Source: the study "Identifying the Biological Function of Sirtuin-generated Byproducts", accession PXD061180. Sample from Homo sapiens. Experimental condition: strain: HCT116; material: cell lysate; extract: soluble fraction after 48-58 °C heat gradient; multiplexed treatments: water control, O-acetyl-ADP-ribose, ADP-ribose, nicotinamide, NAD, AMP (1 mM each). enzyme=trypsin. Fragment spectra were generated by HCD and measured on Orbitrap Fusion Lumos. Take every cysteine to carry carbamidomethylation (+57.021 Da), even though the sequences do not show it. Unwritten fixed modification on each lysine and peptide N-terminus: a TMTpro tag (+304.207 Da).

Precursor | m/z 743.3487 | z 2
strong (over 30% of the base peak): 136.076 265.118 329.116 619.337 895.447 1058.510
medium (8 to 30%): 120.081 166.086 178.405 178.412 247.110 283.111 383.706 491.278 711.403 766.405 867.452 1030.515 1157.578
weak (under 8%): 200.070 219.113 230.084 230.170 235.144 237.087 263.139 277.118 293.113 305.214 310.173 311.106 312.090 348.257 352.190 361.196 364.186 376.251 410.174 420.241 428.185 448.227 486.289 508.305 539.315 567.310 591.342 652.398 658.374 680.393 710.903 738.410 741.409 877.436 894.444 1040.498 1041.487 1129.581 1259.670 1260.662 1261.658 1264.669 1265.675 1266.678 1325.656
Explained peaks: y2 +M[Oxidation]Y (329.116), y3 +V (428.185), b1 +A (376.251), b2 +D (491.278), b3 +Q (619.337), b4 +F (766.405), b5 +E (895.447), b6 +Y (1058.510), b7 +V (1157.578), y2-CH4SO (265.118), y2-H2O (311.106), y3-CH4SO (364.186), y3-H2O (410.174), b5-H2O (877.436), b6-H2O (1040.498), b6-NH3 (1041.487), a1 (348.257), a3 (591.342), a4 (738.410), a5 (867.452), a6 (1030.515), a7 (1129.581), int YV-CO (235.144), int VM[Oxidation] (247.110), int YV (263.139), int FE (277.118), int EY (293.113), immonium F (120.081), immonium Y (136.076), intact tag (305.214)
Matches:
1. ADQFEYVM[Oxidation]Y | secure
Molecular formula: C62[13C]7H97N11[15N]2O21S | Calculated mass: 1484.6818 Da | Mass error: +0.7 ppm | Share of listed intensity explained: 75% | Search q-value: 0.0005 | Protein's organism: Homo sapiens